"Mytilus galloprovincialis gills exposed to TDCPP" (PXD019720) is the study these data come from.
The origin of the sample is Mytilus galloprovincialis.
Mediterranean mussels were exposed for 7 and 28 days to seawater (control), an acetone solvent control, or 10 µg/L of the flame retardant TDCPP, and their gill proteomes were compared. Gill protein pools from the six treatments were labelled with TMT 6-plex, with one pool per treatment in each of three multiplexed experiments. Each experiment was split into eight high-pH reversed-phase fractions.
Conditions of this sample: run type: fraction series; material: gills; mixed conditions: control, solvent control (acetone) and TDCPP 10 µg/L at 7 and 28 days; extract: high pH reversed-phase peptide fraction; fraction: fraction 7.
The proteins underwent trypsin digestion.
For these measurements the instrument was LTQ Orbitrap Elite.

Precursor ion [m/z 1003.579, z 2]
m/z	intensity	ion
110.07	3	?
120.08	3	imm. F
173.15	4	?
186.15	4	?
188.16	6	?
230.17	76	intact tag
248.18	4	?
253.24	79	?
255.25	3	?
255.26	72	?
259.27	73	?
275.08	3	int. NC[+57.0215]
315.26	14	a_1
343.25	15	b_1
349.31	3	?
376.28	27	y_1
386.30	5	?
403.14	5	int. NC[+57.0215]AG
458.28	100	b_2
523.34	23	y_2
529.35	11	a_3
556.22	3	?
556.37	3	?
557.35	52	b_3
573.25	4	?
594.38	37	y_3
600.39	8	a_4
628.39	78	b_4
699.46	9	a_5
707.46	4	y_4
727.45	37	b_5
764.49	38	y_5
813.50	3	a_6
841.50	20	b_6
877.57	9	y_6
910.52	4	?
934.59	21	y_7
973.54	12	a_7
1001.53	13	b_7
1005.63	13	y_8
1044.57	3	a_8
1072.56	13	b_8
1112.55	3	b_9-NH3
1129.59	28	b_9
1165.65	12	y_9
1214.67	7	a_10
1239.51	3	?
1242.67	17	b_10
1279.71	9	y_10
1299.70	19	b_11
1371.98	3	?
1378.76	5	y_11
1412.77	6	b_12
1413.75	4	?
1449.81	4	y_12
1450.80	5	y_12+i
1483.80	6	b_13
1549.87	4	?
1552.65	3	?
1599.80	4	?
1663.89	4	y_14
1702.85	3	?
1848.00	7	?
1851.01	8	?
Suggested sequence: [+229.1629]-LDVAVNC[+57.0215]AGIGIAFK[+229.1629]
Chance of being right: 0.99
Could also be: n/a
Mods: a TMT 6/10/11-plex tag on the N-terminus, carbamidomethylation on C7 and a TMT 6/10/11-plex tag on K15
Elemental formula: C85[13C]8H154N20[15N]2O24S
Intensity explained: 72%
Bonds covered: 14 of 14
Measured neutral mass: 2005.143 Da
Residues the ladder does not order: none